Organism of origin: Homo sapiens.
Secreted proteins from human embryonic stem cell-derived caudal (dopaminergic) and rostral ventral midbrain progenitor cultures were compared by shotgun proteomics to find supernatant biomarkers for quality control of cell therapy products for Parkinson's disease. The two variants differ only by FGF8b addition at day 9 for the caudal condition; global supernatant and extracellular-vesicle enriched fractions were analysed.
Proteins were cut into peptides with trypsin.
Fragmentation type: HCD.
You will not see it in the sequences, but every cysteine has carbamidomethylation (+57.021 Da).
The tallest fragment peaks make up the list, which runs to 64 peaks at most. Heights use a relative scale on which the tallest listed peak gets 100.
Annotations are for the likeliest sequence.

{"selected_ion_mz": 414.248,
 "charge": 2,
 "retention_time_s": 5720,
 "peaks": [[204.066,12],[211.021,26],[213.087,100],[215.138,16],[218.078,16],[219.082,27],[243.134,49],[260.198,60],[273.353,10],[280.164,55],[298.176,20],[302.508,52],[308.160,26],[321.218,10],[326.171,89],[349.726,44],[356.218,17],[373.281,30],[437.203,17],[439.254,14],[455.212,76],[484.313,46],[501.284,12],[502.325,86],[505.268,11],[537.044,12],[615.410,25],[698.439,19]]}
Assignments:
- y2, 260.20
- y3, 373.28
- y4, 502.33
- y5, 615.41
- b2, 213.09
- b3, 326.17
- b4, 455.21
- y4-H2O, 484.31
- y6-H2O, 698.44
- y6-H2O^2, 349.73
- b3-H2O, 308.16
- b4-H2O, 437.20
- a3, 298.18
- internal TI, 215.14
- internal IE, 243.13
- internal IEL, 356.22
Top candidate: (pyro)-QTIELLK (confidence 0.50) or (pyro)-QTLEILK (confidence 0.50)
These differ only by I and L, which have the same mass.
Observed mass: 826.481 Da